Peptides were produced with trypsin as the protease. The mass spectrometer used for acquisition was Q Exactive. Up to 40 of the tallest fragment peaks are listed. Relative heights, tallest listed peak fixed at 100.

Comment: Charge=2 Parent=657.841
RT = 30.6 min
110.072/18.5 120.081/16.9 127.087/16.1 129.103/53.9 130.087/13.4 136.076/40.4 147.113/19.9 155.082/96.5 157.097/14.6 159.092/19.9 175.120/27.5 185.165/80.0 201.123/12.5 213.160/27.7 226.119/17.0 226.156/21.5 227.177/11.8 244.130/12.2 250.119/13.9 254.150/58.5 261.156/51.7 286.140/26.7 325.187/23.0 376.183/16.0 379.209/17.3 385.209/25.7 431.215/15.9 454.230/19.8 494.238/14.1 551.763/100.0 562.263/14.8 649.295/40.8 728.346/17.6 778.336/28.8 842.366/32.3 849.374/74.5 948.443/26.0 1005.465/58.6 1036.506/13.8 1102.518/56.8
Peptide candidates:
1) IVPGVAESWDNK	firm, 99%
Modified residues: none; Calculated monoisotopic mass: 1313.6616 Da; Share of listed intensity explained: 74%; Cleavages seen: 10 of 11; Neutral mass: 1313.667 Da; Residues whose order the peaks leave open: I1-V2
Peak labels: 147.113 y1, 261.156 y2, 376.183 y3, 562.263 y4, 649.295 y5, 778.336 y6, 849.374 y7, 948.443 y8, 1005.465 y9, 1102.518 y10, 551.763 y10++, 213.160 b2, 129.103 y1-H2O, 130.087 y1-NH3, 244.130 y2-NH3, 1036.506 b10-H2O, 185.165 a2, 127.087 internal PG-CO, 155.082 internal PG, 157.097 internal GV, 254.150 internal VPG, 325.187 internal PGVA, 454.230 internal PGVAE, 159.092 imm(W)